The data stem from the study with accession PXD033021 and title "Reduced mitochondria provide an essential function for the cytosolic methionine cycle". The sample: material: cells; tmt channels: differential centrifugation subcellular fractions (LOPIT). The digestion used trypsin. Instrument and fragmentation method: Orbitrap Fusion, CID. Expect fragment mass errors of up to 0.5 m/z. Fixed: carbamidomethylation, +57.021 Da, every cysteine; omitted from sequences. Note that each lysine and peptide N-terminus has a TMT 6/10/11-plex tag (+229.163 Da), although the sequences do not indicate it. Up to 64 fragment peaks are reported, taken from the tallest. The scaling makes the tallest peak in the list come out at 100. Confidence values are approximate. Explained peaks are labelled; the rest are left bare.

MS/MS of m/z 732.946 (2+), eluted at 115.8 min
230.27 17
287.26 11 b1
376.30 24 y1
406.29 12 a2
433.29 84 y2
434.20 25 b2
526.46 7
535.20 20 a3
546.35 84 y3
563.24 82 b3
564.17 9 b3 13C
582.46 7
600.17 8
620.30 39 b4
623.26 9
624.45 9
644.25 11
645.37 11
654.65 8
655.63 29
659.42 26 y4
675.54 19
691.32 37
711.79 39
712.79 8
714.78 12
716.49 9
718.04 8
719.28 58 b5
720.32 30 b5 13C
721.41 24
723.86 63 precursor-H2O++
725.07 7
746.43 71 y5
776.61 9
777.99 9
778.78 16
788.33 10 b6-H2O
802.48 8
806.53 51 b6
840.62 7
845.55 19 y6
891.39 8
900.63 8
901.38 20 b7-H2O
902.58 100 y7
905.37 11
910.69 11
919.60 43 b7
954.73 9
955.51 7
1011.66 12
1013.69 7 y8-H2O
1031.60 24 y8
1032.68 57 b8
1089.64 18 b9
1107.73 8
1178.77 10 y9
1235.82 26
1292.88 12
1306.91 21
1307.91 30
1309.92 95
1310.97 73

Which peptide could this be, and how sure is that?
GFEGVSILGK
Match probability: 99%

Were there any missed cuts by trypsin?
No, none.